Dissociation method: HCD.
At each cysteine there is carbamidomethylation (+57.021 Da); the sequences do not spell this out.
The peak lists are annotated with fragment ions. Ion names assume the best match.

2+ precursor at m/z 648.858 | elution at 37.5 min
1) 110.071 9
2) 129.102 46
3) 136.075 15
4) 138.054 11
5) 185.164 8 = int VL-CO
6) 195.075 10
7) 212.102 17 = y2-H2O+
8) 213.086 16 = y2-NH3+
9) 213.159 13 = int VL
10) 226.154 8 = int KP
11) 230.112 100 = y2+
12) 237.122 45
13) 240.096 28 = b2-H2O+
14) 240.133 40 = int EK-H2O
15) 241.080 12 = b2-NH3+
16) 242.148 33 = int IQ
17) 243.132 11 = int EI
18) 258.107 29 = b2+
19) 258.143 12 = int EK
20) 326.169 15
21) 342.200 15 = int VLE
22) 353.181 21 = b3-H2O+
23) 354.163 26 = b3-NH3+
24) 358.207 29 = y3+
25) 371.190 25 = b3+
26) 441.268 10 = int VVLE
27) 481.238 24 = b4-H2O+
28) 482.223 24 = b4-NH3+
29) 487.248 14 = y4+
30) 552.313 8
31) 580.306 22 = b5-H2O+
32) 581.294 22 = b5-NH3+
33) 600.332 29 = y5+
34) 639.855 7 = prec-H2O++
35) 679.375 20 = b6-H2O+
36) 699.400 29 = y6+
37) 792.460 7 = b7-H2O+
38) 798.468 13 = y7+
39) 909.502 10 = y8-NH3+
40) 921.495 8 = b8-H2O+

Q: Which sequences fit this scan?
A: QEIQVVLEKPN [near certain, 99%]